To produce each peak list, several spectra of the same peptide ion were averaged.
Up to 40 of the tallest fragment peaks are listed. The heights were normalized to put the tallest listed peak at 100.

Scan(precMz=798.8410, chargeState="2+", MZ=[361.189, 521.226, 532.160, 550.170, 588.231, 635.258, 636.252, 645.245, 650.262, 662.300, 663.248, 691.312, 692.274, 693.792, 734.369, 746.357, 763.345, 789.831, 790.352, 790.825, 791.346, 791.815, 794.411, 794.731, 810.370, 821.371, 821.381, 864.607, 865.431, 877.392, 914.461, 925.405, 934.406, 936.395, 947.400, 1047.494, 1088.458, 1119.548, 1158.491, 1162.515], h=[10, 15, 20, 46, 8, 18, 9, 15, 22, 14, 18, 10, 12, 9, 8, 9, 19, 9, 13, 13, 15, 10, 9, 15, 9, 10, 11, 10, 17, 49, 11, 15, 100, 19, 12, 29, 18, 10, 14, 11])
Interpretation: FGDDDIGGGLEC(cam)WR, probability 0.99
Mods: carbamidomethylation on C12
Chemical formula: C68H97N19O24S
Order taken from the database: F1-D4, W13-R14
Fragment matches:
361.189  y2
521.226  y3
650.262  y4
763.345  y5
877.392  y7
934.406  y8
1047.494  y9
1162.515  y10
550.170  b5
663.248  b6
947.400  b10
532.160  b5-18
645.245  b6-18
635.258  a6
789.831  precursor-18^2+
636.252  a6 isotope

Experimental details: Sample from Zea mays. Note that fragmentation was by CID.